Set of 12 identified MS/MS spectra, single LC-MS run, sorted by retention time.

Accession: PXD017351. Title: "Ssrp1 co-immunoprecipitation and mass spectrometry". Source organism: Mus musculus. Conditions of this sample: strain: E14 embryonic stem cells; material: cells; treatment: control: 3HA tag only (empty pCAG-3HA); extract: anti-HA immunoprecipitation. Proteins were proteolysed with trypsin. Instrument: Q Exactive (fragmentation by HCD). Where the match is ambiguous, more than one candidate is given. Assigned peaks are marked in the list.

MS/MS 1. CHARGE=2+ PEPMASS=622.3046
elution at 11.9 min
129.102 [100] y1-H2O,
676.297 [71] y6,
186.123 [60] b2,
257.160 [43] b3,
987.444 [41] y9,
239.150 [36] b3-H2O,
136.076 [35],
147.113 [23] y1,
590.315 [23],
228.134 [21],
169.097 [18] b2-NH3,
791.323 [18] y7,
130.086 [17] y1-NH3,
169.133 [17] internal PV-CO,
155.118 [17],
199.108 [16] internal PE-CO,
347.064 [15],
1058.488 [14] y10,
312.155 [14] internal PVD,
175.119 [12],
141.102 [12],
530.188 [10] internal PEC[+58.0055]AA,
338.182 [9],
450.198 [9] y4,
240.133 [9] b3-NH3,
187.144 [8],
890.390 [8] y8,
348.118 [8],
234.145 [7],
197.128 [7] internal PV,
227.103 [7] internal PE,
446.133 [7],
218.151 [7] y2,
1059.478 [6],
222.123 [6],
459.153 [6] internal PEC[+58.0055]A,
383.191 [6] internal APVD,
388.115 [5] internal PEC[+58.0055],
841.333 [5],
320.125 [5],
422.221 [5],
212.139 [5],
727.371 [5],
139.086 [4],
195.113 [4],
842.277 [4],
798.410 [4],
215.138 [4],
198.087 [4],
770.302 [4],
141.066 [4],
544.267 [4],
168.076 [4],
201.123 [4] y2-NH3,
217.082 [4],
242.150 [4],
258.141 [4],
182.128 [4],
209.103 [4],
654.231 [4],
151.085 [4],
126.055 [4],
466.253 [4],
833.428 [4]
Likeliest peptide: GKAPVDPEC[+58.0055]AAK
Certainty: good, 90%

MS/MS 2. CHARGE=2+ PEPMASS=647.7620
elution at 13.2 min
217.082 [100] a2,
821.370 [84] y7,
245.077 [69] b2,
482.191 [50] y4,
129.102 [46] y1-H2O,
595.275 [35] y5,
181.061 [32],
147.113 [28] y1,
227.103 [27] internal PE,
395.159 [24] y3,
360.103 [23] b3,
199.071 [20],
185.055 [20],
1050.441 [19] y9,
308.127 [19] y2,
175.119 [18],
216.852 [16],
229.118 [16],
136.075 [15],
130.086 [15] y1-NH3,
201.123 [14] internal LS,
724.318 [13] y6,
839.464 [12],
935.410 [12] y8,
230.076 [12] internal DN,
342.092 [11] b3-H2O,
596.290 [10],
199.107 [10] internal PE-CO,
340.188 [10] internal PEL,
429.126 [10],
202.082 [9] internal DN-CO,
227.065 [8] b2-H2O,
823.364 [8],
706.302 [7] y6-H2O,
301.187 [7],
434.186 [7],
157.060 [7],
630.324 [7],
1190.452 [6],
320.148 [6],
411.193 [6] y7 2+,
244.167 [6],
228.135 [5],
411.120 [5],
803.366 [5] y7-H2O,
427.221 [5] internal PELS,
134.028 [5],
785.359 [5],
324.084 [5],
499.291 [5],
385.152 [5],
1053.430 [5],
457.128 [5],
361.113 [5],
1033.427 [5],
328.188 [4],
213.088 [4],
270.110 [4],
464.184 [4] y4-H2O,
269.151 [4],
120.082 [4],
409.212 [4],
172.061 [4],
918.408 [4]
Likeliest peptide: DEDNPELSSC[+58.0055]K
Certainty: good, 90%

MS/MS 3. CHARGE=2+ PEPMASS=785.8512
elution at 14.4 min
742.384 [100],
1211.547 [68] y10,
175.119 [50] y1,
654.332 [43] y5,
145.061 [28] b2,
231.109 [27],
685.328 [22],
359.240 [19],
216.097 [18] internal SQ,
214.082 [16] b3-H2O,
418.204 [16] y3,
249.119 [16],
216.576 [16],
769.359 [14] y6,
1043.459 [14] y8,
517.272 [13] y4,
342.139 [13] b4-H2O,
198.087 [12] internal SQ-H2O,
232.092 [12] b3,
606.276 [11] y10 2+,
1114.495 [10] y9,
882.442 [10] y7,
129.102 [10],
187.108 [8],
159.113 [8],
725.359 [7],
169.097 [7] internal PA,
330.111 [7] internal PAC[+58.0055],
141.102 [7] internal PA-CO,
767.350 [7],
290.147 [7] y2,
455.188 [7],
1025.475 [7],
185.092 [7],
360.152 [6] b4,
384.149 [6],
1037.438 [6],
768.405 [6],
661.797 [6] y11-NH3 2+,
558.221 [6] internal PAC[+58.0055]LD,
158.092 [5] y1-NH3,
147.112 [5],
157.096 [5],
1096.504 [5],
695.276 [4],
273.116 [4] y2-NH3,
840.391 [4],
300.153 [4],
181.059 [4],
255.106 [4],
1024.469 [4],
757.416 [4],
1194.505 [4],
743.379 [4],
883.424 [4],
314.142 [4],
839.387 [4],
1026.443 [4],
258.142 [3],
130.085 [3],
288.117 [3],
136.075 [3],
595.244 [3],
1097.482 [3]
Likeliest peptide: SGSQPAC[+58.0055]LDHVQDR
Certainty: good, 90%

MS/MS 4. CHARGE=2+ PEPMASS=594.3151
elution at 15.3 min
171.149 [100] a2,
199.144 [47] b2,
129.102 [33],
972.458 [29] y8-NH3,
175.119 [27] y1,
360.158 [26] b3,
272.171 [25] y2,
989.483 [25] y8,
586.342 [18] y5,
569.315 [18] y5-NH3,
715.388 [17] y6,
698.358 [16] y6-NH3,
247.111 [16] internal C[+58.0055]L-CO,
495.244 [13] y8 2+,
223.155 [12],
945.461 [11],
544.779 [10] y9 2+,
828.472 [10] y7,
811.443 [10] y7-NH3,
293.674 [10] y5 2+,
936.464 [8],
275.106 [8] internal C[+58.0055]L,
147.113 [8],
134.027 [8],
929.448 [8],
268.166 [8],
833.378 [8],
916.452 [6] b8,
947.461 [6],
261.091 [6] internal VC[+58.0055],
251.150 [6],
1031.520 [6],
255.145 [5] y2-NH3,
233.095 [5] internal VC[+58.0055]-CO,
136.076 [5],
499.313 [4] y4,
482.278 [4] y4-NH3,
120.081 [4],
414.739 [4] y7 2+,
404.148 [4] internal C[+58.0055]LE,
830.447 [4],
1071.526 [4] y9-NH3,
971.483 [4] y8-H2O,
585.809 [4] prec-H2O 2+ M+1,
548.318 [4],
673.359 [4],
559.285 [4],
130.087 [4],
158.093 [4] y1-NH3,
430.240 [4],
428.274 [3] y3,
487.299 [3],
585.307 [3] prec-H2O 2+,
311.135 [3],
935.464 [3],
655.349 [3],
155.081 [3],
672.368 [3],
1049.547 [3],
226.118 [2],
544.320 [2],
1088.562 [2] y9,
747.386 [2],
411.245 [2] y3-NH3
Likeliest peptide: VVC[+58.0055]LESARPR
Certainty: good, 90%

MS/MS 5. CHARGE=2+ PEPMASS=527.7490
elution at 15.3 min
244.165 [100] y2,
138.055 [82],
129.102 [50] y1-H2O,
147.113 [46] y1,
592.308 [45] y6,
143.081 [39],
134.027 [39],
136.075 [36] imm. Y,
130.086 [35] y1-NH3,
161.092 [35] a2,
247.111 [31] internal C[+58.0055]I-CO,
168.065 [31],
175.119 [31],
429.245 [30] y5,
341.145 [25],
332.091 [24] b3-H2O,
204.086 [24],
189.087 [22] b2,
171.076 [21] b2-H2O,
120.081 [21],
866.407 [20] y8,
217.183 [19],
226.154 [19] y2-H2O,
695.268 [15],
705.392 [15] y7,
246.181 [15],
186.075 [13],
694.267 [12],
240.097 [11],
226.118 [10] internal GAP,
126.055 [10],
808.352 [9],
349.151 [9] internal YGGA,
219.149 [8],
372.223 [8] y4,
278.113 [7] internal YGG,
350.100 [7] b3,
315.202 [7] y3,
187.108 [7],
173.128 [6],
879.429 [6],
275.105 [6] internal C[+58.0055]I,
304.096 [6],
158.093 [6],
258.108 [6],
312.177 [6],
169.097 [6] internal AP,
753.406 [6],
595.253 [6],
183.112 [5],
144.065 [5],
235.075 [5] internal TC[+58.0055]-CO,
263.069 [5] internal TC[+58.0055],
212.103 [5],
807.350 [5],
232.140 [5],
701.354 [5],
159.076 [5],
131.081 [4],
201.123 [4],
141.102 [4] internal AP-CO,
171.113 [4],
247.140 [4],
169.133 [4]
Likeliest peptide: STC[+58.0055]IYGGAPK
Certainty: good, 90%

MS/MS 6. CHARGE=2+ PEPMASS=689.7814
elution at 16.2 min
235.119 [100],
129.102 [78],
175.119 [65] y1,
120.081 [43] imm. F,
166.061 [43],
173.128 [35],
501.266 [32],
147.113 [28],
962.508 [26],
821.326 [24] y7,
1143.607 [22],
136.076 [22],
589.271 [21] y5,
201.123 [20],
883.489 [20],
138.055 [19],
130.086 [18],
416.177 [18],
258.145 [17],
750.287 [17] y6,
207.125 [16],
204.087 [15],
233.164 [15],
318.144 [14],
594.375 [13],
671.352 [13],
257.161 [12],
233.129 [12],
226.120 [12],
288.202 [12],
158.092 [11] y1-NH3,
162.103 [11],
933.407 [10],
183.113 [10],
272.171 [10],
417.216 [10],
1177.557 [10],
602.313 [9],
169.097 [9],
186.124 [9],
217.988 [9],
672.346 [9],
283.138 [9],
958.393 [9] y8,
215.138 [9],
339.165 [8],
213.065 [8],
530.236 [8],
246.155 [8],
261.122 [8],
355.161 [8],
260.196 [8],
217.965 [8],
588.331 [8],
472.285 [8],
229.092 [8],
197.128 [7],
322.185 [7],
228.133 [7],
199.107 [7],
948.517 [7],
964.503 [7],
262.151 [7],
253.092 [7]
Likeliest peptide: ASFDHAC[+58.0055]PVC[+58.0055]GR
Certainty: good, 90%

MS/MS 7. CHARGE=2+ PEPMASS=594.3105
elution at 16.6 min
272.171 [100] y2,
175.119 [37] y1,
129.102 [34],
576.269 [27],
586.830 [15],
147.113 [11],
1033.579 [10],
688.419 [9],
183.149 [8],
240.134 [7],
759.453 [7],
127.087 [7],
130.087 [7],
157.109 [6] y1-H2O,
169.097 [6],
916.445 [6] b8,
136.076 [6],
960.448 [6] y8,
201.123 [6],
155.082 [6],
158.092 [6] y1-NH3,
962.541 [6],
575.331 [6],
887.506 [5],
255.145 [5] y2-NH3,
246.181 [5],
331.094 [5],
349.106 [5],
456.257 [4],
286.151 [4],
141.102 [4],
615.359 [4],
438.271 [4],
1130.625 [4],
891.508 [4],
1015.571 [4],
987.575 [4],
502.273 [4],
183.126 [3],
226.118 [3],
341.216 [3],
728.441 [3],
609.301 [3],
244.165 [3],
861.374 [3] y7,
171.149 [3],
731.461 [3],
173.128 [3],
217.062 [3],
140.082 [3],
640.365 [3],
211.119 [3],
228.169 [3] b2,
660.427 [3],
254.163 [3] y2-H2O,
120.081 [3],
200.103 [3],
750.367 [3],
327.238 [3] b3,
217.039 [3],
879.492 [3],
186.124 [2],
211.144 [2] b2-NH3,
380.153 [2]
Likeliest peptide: KVVAC[+58.0055]ELDPR
Certainty: good, 90%

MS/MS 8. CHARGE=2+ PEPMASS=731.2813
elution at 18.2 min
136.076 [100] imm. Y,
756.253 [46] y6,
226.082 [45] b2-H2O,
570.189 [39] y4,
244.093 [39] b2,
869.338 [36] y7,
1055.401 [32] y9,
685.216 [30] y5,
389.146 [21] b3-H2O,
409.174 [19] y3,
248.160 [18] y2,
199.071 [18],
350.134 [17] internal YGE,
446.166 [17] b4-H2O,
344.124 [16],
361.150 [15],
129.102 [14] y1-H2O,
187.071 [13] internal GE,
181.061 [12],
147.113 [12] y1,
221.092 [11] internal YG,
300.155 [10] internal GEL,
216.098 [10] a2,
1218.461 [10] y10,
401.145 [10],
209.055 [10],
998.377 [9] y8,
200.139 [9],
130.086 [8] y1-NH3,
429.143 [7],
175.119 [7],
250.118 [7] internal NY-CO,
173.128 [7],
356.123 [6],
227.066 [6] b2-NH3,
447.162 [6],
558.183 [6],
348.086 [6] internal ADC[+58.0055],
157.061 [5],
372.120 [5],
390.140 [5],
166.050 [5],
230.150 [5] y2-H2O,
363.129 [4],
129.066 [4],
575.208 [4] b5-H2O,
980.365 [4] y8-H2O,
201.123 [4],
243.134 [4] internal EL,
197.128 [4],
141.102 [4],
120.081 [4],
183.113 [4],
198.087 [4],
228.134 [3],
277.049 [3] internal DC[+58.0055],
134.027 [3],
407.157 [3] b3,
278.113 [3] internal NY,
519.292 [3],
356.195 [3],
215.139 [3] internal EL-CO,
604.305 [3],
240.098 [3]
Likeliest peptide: ENYGELADC[+58.0055]C[+58.0055]TK
Certainty: good, 90%

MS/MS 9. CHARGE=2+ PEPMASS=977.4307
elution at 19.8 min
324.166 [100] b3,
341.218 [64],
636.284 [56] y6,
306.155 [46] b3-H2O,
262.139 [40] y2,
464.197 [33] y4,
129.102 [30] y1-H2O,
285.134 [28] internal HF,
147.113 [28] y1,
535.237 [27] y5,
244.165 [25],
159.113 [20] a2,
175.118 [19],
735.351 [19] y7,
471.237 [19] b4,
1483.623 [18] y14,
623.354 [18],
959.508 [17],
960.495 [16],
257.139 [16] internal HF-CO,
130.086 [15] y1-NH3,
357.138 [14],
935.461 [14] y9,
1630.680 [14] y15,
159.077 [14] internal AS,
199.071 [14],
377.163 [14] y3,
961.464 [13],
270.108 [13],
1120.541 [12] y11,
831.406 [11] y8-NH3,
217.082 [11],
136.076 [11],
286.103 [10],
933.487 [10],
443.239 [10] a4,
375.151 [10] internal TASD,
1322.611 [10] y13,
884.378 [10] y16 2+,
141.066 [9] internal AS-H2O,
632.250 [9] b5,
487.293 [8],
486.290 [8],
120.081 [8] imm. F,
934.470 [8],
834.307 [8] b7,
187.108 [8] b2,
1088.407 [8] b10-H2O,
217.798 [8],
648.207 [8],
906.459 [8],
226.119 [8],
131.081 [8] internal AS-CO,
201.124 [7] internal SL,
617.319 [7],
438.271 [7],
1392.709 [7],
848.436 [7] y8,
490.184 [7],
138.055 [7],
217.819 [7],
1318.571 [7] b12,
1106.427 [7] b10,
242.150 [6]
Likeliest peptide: SVHFC[+58.0055]SDGQSLVTASDDK
Certainty: good, 90%

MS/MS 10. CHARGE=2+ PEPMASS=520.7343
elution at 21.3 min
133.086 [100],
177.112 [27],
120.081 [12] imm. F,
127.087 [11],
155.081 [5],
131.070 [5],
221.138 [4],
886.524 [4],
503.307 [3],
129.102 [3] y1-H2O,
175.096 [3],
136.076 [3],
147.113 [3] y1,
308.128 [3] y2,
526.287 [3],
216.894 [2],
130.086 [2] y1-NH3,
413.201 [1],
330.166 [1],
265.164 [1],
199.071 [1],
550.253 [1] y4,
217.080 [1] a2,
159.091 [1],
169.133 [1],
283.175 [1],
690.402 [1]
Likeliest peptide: EDFVEIC[+58.0055]K
Certainty: good, 90%

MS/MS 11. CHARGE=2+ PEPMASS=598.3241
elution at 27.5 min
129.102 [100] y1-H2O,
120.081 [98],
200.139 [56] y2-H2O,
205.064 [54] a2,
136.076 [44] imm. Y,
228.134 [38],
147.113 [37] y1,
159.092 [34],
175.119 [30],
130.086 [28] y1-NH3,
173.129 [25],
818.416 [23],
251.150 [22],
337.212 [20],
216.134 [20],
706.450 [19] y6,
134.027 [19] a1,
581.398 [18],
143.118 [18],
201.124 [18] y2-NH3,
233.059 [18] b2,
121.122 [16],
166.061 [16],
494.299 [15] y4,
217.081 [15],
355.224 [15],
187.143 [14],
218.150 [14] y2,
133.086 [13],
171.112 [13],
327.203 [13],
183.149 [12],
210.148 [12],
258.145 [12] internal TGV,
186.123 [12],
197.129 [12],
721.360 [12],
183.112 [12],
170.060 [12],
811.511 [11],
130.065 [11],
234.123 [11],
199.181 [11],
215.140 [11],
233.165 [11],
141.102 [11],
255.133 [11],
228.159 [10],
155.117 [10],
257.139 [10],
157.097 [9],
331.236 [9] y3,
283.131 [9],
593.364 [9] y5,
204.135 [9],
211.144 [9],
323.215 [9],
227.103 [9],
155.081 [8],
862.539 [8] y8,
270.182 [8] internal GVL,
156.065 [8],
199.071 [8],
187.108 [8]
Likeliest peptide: C[+58.0055]ATGVLVYLAK
Certainty: good, 90%

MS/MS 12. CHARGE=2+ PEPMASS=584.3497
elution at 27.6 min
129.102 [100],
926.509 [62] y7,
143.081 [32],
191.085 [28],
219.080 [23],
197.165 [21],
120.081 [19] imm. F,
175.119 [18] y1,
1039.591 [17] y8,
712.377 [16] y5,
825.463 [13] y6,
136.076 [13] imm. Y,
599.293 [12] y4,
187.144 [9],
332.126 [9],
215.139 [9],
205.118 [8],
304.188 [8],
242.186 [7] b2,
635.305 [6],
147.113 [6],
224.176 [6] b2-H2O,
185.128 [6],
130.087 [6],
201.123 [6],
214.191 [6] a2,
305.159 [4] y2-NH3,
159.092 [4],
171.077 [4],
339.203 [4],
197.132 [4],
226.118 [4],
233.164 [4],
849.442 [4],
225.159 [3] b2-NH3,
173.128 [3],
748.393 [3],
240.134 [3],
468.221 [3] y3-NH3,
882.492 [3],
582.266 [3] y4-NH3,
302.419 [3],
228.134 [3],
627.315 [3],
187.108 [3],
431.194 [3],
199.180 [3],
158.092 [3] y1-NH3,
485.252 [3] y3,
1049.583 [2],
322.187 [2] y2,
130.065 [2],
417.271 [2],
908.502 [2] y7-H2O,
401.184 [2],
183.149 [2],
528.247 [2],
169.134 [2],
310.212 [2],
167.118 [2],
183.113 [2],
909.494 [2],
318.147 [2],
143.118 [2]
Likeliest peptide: KITLLNYFR
Certainty: firm, 99%